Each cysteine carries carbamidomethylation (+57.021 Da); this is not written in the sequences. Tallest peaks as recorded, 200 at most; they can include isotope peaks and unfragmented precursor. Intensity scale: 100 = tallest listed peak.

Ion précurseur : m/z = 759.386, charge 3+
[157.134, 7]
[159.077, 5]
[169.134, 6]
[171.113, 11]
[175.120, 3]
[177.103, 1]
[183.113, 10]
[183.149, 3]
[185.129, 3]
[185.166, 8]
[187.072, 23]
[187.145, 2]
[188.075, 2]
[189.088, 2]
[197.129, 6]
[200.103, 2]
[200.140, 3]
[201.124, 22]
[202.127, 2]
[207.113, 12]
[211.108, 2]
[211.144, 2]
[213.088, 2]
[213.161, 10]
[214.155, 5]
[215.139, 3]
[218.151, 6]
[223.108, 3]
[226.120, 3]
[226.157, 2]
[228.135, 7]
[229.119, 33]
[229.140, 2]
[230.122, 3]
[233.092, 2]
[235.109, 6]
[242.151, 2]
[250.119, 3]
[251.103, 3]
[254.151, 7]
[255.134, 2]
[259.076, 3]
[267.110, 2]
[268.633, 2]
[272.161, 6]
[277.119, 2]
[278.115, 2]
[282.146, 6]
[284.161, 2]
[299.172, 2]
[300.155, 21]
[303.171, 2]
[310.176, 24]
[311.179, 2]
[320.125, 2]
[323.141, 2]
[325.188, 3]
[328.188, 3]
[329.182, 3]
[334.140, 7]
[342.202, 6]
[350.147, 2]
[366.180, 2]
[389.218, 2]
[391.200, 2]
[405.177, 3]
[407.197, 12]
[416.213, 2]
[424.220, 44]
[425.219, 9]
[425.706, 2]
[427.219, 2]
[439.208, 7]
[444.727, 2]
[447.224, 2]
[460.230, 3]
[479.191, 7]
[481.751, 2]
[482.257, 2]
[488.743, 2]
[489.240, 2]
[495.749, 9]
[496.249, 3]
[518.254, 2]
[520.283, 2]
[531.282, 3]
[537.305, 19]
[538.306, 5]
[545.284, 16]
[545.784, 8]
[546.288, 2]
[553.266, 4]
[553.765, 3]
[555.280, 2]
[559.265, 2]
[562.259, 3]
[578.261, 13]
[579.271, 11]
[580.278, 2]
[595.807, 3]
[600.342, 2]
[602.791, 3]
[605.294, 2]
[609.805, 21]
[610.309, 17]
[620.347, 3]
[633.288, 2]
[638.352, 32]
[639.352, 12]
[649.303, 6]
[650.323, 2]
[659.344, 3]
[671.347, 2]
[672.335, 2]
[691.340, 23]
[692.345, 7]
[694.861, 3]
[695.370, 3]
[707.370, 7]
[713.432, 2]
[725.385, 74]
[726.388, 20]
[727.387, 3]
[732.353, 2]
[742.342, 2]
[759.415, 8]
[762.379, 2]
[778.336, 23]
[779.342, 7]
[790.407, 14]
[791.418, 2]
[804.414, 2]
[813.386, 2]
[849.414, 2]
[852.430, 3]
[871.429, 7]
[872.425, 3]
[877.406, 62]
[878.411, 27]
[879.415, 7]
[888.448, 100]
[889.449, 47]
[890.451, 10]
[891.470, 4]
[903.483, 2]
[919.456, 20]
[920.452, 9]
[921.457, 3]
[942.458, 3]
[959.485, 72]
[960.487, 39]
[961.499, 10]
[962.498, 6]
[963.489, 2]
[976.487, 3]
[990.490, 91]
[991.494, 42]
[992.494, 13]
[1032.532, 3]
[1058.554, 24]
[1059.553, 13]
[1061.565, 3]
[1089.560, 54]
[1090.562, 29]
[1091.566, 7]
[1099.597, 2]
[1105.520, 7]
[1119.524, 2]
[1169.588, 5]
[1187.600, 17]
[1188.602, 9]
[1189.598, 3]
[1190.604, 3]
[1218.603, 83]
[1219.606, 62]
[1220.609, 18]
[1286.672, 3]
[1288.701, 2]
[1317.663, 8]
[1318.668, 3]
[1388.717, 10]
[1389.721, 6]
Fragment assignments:
888.448  y7
990.490  b9
1218.603  b11
725.385  y6
959.485  y8
1219.606  b11+i
877.406  b8
1089.560  b10
889.449  y7+i
424.220  y3
991.494  b9+i
960.487  y8+i
229.119  int EV
638.352  y5
1090.562  b10+i
878.411  b8+i
1058.554  y9
310.176  y2
187.072  b2
691.340  int PDHEVL
778.336  b7
201.124  int EV-28
609.805  b11^2
300.155  b3
726.388  y6+i
537.305  y4
1220.609  b11+2i
610.309  b11^2+i
1187.600  y10
545.284  b10^2
1059.553  y9+i
578.261  int PDHEV
992.494  b9+2i
407.197  y3-17
207.113  int AY-28
639.352  y5+i
171.113  int VA
213.161  int VL
961.499  y8+2i
890.451  y7+2i
1388.717  b13
495.749  b9^2
425.219  y3+i
1188.602  y10+i
185.166  int VL-28
1317.663  b12
545.784  b10^2+i
228.135  int LN
692.345  int PDHEVL+i
871.429  y7-17
479.191  int PDHE
779.342  b7+i
1091.566  b10+2i
879.415  b8+2i
157.134  int AL-28
707.370  y6-18
439.208  b8^2
235.109  int AY
1389.721  b13+i
962.498  a9
282.146  b3-18
342.202  int EVL
197.129  int TL-18
272.161  a3
538.306  y4+i
159.077  a2
1169.588  y10-18
329.182  int TLN
1190.604  a11
185.129  int AL
659.344  b12^2
727.387  y6+2i
1318.668  b12+i
183.149  int LP-28
872.425  y7-17+i
496.249  b9^2+i
942.458  y8-17
250.119  int NY-28
215.139  int TL
200.140  int LN-28
1189.598  y10+2i
1286.672  y11
620.347  y5-18
230.122  int EV+i
223.108  int YS-28
251.103  int YS
328.188  int VEV
1061.565  a10
694.861  b13^2
416.213  int STLN
311.179  y2+i
849.414  a8
366.180  int HEV
211.108  int EV-18
391.200  int LNY
189.088  int ST
350.147  int PDH
202.127  int EV-28+i
546.288  b10^2+2i
520.283  y4-17
278.115  int NY
211.144  int LP
213.088  int PD
267.110  int HE
444.727  y7^2
188.075  b2+i
229.140  int LN+i
233.092  int YS-18
187.145  int TL-28
Proposed sequence: DALPDHEVLVEVAYSTLNYK [0.99]
Molecular formula: C103H158N24O34
Protein: Alcohol dehydrogenase GroES domain protein (Pden_1107, A1B121)
Position in protein: 27-46
Protein's organism: Paracoccus denitrificans

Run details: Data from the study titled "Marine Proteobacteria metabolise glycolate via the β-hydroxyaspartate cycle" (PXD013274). The sample analysed here came from Paracoccus denitrificans PD1222. Conditions of this sample: strain: PD1222; material: cells; time: mid-exponential phase; extract: SDS lysate, tryptic peptides (SP3). The digesting enzyme was trypsin. Analysis was carried out on Q Exactive.